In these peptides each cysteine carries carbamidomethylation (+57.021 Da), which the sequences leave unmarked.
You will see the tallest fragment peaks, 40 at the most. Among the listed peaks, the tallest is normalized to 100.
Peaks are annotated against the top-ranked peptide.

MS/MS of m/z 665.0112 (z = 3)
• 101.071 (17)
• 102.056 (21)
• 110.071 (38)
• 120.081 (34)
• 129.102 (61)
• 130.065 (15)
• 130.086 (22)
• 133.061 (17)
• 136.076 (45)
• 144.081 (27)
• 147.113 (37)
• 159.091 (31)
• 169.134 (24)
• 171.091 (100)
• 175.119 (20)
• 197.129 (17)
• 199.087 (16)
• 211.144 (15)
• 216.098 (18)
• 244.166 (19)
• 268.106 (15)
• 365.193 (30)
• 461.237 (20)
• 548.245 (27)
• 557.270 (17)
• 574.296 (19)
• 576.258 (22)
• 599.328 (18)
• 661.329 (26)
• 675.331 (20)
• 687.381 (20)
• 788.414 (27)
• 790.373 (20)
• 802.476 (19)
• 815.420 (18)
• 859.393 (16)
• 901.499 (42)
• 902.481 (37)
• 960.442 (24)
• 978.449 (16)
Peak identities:
147.113 y(1)
574.296 y(5)
687.381 y(6)
902.481 y(8)
548.245 b(4)
661.329 b(5)
790.373 b(6)
978.449 b(8)
129.102 y(1)-H2O
130.086 y(1)-NH3
557.270 y(5)-NH3
144.081 b(2)-NH3++
859.393 b(7)-H2O
960.442 b(8)-H2O
101.071 immonium Q
102.056 immonium E
120.081 immonium F
Possible peptides:
1) RFDELESTISQIQNGQK (90%)
Modifications: none
Elemental formula: C84H137N25O31
Theoretical neutral mass: 1991.9912 Da
Mass error: +10.3 ppm
Matched intensity: 42%
Backbone bonds with an ion: 8 of 16
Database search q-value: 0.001
Protein: Eukaryotic translation initiation factor 3 subunit C (nip-1, Q7SBD4)
Location: 99-115
Taxon: Neurospora crassa

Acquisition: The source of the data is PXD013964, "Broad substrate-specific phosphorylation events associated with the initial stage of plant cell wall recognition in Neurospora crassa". The analysed material came from Neurospora crassa. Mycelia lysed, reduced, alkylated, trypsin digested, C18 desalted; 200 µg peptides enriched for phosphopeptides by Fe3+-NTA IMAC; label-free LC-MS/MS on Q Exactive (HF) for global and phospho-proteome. Sample conditions: strain: FGSC 2489; genotype: wild type; medium: Vogel's salts, pre-grown on 2% sucrose; treatment: glucomannodextrins; dose: 2 mM; time: 2 minute. Protease for the digest: trypsin.